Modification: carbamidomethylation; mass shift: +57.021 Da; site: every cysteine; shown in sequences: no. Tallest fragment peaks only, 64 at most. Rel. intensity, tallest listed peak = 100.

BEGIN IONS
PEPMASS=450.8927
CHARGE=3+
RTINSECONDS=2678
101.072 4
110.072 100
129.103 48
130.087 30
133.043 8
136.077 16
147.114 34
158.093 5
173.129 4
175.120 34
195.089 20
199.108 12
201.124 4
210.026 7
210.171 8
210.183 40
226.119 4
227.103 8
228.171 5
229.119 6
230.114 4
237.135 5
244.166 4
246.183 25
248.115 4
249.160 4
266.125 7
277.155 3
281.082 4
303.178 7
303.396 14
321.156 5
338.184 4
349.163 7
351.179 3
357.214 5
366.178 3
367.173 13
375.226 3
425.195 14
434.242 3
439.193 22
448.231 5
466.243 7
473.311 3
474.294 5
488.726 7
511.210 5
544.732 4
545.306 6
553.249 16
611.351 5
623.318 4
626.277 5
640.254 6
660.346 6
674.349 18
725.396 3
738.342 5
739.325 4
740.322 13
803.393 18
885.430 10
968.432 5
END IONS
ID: HGATVCNHVEVK
Reliability: 0.99
Modified residues: only the fixed ones | Theoretical neutral mass: 1349.6510 Da | Bonds covered: 10 of 11 | Organism: Drosophila melanogaster | Precursor neutral mass: 1349.656 Da | Order not fixed by the main ion series: H1-G2
Explained peaks:
110.072 → immonium H
129.103 → y1-18
147.114 → y1
130.087 → y1-17
246.183 → y2
439.193 → b8^2+
195.089 → b2
553.249 → b10^2+
740.322 → b7
367.173 → b4
885.430 → y7
133.043 → immonium C(cam)
266.125 → b3
466.243 → b5
349.163 → b4-18
488.726 → b9^2+
229.119 → int(VE)
237.135 → int(HV)
357.214 → y3-18
448.231 → b5-18
474.294 → y4
228.171 → y2-18
611.351 → y5
626.277 → b6
511.210 → int(VCNH)
230.114 → int(GAT)
201.124 → int(TV)
544.732 → b10-17^2+
248.115 → b3-18
173.129 → int(TV-28)
351.179 → int(NHV)
725.396 → y6
375.226 → y3
366.178 → int(HVE)

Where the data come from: Species of origin: Drosophila melanogaster. The digesting enzyme was trypsin. Precursors were fragmented using HCD.